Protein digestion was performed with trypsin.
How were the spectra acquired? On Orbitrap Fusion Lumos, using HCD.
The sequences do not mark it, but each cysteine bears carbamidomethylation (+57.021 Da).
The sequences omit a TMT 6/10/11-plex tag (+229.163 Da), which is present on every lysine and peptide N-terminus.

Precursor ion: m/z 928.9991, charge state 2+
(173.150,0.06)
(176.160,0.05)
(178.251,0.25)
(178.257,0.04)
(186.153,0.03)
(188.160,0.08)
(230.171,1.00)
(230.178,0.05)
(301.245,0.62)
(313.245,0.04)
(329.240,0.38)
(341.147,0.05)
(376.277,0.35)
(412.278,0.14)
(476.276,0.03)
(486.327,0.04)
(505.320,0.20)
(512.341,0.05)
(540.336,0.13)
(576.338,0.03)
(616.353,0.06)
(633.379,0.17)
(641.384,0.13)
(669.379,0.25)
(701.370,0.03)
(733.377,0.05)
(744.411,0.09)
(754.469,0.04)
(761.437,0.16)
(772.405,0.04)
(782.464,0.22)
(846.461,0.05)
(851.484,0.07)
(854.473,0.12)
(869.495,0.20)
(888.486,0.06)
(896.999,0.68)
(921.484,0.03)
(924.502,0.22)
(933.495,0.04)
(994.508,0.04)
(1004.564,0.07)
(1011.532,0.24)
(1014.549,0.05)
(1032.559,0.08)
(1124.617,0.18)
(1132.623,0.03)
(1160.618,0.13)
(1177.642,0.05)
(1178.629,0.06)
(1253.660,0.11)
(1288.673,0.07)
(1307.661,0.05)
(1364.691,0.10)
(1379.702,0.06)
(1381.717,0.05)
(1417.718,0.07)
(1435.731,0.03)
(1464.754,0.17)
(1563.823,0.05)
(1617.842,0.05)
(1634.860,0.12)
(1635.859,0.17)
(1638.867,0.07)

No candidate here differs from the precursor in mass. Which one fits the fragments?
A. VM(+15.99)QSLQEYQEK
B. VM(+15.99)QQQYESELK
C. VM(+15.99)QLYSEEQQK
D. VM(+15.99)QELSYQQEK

Choice D (VM(+15.99)QELSYQQEK). The matched b and y ions number 7 for A, 5 for B, 6 for C and 14 for D.

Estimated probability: 0.99
Peak assignments: [(230.171, "whole tag"), (301.245, "a1+"), (329.240, "b1+"), (376.277, "y1+"), (412.278, "b2-CH4SO+"), (476.276, "b2+"), (505.320, "y2+"), (540.336, "b3-CH4SO+"), (576.338, "a3+"), (616.353, "y3-NH3+"), (633.379, "y3+"), (669.379, "b4-CH4SO+"), (733.377, "b4+"), (744.411, "y4-NH3+"), (761.437, "y4+"), (782.464, "b5-CH4SO+"), (846.461, "b5+"), (869.495, "b6-CH4SO+"), (896.999, "prec-CH4SO++"), (924.502, "y5+"), (933.495, "b6+"), (994.508, "y6-NH3+"), (1011.532, "y6+"), (1032.559, "b7-CH4SO+"), (1124.617, "y7+"), (1160.618, "b8-CH4SO+"), (1253.660, "y8+"), (1288.673, "b9-CH4SO+"), (1364.691, "y9-NH3+"), (1381.717, "y9+"), (1417.718, "b10-CH4SO+"), (1464.754, "y10-CH4SO+")]